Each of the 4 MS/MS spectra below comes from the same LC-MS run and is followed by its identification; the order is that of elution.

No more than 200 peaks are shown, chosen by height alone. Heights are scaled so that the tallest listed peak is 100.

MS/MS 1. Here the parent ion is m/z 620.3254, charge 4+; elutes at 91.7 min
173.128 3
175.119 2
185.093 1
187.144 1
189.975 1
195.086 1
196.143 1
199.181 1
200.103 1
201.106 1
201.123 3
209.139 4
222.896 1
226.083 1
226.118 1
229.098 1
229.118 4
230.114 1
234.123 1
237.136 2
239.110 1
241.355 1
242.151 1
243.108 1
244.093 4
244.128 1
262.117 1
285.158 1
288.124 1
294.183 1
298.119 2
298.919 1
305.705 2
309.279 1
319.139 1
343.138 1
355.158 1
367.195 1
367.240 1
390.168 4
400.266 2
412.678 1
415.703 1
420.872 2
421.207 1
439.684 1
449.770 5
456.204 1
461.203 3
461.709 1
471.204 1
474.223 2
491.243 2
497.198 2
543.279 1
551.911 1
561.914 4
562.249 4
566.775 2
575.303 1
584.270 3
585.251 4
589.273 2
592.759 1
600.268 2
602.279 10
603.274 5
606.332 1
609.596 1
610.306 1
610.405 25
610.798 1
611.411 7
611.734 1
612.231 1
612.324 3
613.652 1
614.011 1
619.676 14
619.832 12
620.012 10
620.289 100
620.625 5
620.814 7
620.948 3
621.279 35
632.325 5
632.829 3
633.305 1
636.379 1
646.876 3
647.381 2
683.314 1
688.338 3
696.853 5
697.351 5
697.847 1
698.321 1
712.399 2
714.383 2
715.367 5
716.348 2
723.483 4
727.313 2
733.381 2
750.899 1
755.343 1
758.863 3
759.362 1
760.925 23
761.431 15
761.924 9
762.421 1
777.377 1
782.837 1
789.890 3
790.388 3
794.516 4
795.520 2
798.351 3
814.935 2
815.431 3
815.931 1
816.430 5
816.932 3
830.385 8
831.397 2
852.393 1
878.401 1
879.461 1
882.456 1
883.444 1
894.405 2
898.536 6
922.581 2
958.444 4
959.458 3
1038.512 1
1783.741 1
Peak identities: y(5)+ 610.41, y(13)++ 760.93, y(13)++ M+1 761.43, b(5)+ 602.28, b(7)+ 830.39, y(5)+ M+1 611.41, b(6)+ 715.37, y(14)-NH3++ 816.43, b(5)-NH3+ 585.25, y(6)+ 723.48, b(8)+ 958.44, internal-LD 229.12, internal-DQ 244.09, y(7)+ 794.52, y(14)-NH3++ M+1 816.93, internal-LD-CO 201.12, b(5)-H2O+ 584.27, y(11)++ 646.88, y(11)++ M+1 647.38, y(12)++ 712.40, y(5)++ 305.71, y(7)+ M+1 795.52, y(3)+ 400.27, y(8)+ 922.58, internal-PMNQQQ 727.31, b(4)+ 474.22, internal-QPMN 471.20, y(15)++ 882.46, b(15)++ 878.40, b(6)-NH3+ 698.32, b(4)-NH3++ 229.10, b(2)+ 244.13, b(4)-H2O+ 456.20, b(2)-H2O+ 226.12, internal-NQ 243.11, b(3)-H2O+ 355.16, b(7)++ 415.70, internal-QL 242.15, internal-QA 200.10, internal-TQ 230.11
Candidate: KDETQLDQPMNQQQALPIRPK
Est. probability: 0.99
Precursor mass error: +1.1 ppm; Share of listed intensity explained: 31%

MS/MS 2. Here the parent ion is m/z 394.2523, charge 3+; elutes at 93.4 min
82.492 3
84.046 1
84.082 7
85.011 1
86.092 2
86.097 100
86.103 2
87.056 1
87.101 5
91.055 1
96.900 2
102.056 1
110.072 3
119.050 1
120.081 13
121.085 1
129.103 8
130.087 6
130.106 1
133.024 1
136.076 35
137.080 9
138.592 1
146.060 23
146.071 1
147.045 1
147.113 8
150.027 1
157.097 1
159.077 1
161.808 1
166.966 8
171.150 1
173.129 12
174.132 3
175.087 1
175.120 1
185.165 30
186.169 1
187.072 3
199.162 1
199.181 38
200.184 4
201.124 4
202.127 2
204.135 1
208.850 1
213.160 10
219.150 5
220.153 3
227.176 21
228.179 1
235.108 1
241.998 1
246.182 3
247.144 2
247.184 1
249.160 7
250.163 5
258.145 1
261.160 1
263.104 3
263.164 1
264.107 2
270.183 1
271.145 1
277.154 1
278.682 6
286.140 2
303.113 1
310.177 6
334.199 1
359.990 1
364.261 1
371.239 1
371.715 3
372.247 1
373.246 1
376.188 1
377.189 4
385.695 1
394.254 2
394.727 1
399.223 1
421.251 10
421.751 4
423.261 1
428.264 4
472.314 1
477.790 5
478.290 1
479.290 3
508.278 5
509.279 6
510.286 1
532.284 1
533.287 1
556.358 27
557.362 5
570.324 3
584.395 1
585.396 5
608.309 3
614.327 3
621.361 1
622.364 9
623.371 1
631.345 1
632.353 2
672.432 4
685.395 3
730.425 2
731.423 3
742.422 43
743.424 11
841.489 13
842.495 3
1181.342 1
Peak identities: imm L/I 86.10, y(7)+ 742.42, a(2)+ 199.18, internal-LV-CO 185.17, y(5)+ 556.36, b(2)+ 227.18, y(8)+ 841.49, y(7)+ M+1 743.42, y(8)++ 421.25, internal-LV 213.16, y(1)+ 147.11, y(1)-H2O+ 129.10, imm K-NH3 84.08, y(5)++ 278.68, y(1)-NH3+ 130.09, y(9)++ 477.79, y(5)+ M+1 557.36, imm L/I M+1 87.10, a(2)+ M+1 200.18, y(8)++ M+1 421.75, y(7)++ 371.72, y(8)+ M+1 842.50, internal-GE 187.07, y(6)+ 685.40, internal-VGE 286.14, p+++ 394.25, internal-LVG 270.18, internal-GE-CO 159.08, y(9)++ M+1 478.29, imm E-H2O 84.05, internal-VG 157.10, b(2)+ M+1 228.18, y(1)-H2O+ M+1 130.11, y(6)-H2O++ 334.20, y(2)+ 204.14, internal-LVGE 399.22, imm E 102.06, internal-LV-CO M+1 186.17
Candidate: ILLVGEPRVGK
Est. probability: 0.99
Precursor mass error: +1.0 ppm; Share of listed intensity explained: 60%

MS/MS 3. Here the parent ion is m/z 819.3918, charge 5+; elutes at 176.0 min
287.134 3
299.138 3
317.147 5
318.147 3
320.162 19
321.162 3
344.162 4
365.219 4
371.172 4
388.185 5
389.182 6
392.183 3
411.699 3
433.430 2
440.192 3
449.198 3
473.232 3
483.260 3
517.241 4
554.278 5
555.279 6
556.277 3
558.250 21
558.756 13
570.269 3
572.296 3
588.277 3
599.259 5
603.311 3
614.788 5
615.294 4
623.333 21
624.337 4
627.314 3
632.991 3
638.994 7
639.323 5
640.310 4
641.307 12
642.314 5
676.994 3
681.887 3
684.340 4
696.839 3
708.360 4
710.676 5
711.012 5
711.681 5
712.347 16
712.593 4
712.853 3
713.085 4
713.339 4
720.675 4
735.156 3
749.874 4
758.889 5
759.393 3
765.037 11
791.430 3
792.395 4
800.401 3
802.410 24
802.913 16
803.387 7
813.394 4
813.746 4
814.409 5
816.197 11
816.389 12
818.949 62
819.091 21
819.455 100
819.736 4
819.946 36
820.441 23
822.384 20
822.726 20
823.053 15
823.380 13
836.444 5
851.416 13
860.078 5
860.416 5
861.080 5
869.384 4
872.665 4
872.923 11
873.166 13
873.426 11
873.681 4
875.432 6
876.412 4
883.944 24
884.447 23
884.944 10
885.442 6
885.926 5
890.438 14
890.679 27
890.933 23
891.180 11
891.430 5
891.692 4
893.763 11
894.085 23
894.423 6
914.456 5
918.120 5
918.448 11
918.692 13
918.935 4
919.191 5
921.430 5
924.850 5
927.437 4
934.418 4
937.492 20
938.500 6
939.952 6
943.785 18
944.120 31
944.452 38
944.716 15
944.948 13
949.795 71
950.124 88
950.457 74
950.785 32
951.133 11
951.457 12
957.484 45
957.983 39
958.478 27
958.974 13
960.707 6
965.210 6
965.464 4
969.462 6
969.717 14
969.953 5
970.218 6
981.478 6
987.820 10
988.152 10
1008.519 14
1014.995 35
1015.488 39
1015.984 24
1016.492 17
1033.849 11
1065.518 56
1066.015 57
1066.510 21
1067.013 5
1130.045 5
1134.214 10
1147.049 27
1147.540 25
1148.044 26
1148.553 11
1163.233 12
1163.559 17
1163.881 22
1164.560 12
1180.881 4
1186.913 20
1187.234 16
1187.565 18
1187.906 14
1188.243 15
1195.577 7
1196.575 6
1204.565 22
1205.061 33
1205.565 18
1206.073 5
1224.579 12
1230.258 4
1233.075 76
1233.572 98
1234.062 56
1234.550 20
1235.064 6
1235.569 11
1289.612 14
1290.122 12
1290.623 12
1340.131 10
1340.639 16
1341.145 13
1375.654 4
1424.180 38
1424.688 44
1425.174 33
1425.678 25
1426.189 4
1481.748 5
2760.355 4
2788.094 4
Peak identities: y(21)++ M+1 1233.57, y(25)+++ M+1 950.12, y(21)++ 1233.08, y(25)+++ M+2 950.46, y(25)+++ 949.80, y(18)++ M+1 1066.02, y(18)++ 1065.52, y(16)++ 957.48, y(25)++ M+1 1424.69, y(17)++ M+1 1015.49, y(16)++ M+1 957.98, y(25)++ 1424.18, y(17)++ 1015.00, y(20)++ M+1 1205.06, y(25)+++ M+3 950.79, y(19)++ 1147.05, y(16)++ M+2 958.48, y(15)++ 883.94, y(17)++ M+2 1015.98, y(14)++ 802.41, y(15)++ M+1 884.45, y(20)++ 1204.57, y(18)++ M+2 1066.51, y(5)+ 623.33, b(11)-H2O++ 558.25, y(21)+++ 822.38, y(8)+ 937.49, y(32)+++ 1186.91, b(3)+ 320.16, y(20)++ M+2 1205.57, y(17)++ M+3 1016.49, y(31)+++ M+1 1163.56, y(14)++ M+1 802.91, y(23)++ M+1 1340.64, y(22)++ 1289.61, y(9)+ 1008.52, y(16)++ M+3 958.97, b(11)-H2O++ M+1 558.76, y(23)++ M+2 1341.15, y(22)++ M+2 1290.62, y(31)+++ 1163.23, y(21)-NH3++ 1224.58, y(22)++ M+1 1290.12, y(19)+++ 765.04, y(23)+++ 893.76, y(15)++ M+2 884.94, y(23)++ 1340.13, y(30)+++ 1134.21, y(20)+++ 803.39, internal-PATIGD 555.28, y(15)++ M+3 885.44, y(8)+ M+1 938.50, b(4)-H2O+ 389.18, y(15)-NH3++ 875.43, b(12)-H2O++ 614.79, internal-TSQA 388.19, y(22)+++ 860.08, y(13)++ 758.89, y(7)+ 836.44, y(18)++ M+3 1067.01, y(22)+++ M+1 860.42, y(20)++ M+3 1206.07, y(18)+++ M+1 711.01, internal-TSQ 317.15, y(18)+++ 710.68, y(24)++ 1375.65, b(5)-H2O+ 517.24, b(12)-H2O++ M+1 615.29, y(5)+ M+1 624.34, y(13)++ M+1 759.39, y(17)+++ 676.99, internal-PATIGD M+1 556.28, internal-SQA 287.13, b(3)+ M+1 321.16, b(6)-H2O+ 588.28, internal-TSQ-H2O 299.14
Candidate: AFTSQASATMHLPATIGDYTDFYSSRQHATNVGIMFR
Est. probability: 0.99
Precursor mass error: -0.8 ppm; Share of listed intensity explained: 53%

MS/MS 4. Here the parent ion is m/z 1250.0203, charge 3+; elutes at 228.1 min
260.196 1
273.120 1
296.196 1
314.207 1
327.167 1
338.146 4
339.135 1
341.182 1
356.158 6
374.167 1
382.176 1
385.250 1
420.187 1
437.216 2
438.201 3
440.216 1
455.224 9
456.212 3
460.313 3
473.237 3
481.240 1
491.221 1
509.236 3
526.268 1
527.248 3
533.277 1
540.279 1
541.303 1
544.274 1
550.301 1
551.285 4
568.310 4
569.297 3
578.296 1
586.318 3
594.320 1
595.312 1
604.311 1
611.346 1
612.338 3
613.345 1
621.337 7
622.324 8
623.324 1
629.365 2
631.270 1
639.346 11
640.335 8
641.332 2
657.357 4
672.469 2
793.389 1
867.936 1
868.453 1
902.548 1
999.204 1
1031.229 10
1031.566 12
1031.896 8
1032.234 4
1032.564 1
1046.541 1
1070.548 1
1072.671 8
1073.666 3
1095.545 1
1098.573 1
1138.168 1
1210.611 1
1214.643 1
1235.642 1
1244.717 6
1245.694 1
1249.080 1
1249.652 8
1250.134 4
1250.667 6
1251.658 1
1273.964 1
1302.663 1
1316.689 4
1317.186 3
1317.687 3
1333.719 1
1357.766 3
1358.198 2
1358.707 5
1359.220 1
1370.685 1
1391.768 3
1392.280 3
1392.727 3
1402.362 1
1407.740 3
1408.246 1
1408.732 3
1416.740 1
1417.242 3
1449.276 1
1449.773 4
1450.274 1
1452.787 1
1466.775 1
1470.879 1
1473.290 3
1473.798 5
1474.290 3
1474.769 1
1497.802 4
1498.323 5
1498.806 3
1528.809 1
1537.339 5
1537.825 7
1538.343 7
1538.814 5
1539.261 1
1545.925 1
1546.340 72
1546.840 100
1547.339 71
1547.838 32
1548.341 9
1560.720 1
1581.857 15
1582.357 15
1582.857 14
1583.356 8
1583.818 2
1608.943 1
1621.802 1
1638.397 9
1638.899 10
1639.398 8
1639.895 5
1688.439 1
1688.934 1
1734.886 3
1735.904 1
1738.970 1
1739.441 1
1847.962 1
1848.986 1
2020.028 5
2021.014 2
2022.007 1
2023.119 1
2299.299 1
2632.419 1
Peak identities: y(28)++ M+1 1546.84, y(28)++ 1546.34, y(28)++ M+2 1547.34, y(28)++ M+3 1547.84, y(29)++ 1581.86, y(29)++ M+1 1582.36, y(29)++ M+2 1582.86, b(7)-H2O+ 639.35, y(30)++ M+1 1638.90, b(5)-H2O+ 455.22, y(30)++ 1638.40, y(10)+ 1072.67, y(29)++ M+3 1583.36, b(7)-NH3+ 640.34, y(30)++ M+2 1639.40, b(4)-H2O+ 356.16, y(12)+ 1244.72, b(26)-NH3++ 1358.71, y(30)++ M+3 1639.90, y(28)-H2O++ 1537.34, b(7)+ 657.36, b(6)-H2O+ 568.31, y(27)++ 1497.80, y(4)+ 460.31, y(25)++ M+1 1392.28, b(6)+ 586.32, b(6)-NH3+ 569.30, b(5)-NH3+ 456.21, y(10)+ M+1 1073.67, b(5)+ 473.24, y(25)++ 1391.77, a(7)+ 629.37, b(26)-H2O++ 1358.20, y(6)+ 672.47, y(14)+ 1470.88, internal-QQY 420.19, y(26)++ 1449.28, y(8)+ 902.55, b(26)-NH3++ M+1 1359.22, y(19)+ 2023.12, b(3)+ 273.12, y(21)+ 2299.30, internal-TVL 314.21, internal-PDVQ 440.22, y(24)-NH3++ 1333.72, y(2)+ 260.20, internal-TVL-H2O 296.20, b(4)+ 374.17
Candidate: NGTTVLAPPDVQQQYLSSIQHLLGDGLTELVTVIK
Est. probability: 0.90
Precursor mass error: +7.9 ppm; Share of listed intensity explained: 66%

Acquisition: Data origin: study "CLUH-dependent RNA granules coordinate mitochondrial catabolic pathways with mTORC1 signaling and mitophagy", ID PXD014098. The sample was prepared from Mus musculus. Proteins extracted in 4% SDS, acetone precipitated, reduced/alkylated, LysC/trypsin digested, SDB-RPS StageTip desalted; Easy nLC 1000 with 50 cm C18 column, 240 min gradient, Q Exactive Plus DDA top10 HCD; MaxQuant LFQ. Conditions of this sample: material: primary hepatocytes; genotype: liver-specific Cluh knockout. Proteins were subjected to digestion with trypsin. Fragmented using HCD.